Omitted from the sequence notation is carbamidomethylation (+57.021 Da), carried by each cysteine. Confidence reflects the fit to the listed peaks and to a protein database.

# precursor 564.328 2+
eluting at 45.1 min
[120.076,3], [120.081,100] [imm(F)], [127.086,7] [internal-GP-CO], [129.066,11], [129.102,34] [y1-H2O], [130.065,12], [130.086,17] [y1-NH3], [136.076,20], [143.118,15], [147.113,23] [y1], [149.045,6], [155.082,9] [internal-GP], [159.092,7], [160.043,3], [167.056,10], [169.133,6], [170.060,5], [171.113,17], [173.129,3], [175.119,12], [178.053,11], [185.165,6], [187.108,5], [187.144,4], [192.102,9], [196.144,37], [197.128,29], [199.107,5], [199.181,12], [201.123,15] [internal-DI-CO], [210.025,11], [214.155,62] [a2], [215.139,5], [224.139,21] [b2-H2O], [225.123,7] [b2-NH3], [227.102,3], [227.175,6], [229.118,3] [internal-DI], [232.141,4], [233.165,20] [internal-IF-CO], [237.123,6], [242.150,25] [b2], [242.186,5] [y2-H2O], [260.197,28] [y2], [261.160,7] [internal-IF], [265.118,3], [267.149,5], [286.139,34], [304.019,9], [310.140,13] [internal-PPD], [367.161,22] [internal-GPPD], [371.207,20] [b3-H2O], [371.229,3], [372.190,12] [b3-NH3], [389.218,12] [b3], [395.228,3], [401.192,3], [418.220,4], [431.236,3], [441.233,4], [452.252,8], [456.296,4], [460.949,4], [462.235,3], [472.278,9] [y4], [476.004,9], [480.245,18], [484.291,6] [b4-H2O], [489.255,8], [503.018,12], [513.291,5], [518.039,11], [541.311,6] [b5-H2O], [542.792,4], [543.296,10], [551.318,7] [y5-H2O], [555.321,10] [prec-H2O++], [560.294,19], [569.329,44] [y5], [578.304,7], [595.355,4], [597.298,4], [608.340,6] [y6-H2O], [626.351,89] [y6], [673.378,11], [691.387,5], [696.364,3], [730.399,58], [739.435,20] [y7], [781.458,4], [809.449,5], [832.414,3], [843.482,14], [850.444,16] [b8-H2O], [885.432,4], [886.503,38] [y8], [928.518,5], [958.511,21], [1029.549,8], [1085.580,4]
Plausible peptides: {"QIFIGPPDIK": "99%"}
Modifications: none
Monoisotopic mass: 1126.6386 Da
Intensity explained: 53%
Cleavages seen: 7 of 9
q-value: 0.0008
Observed mass: 1126.641 Da
Residues the ladder does not order: Q1-I2, P7-D8
Looks chimeric with: VADIGLAAWGR, 2+, precursor 564.81. Ions: b2 (171.113) | y1 (175.119) | y2 (232.141) | b3 (286.139) | y3 (418.220) | y4 (489.255) | y5 (560.294) | y6 (673.378) | y7 (730.399) | y8 (843.482) | y9 (958.511) | y10 (1029.549)

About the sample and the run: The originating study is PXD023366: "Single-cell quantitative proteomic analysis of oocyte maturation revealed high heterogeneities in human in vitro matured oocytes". Taxonomy: Homo sapiens. Experimental condition: material: oocyte (single cell); time: metaphase II; treatment: in vivo maturation. enzyme=trypsin. Fragmentation: HCD; instrument: Q Exactive HF.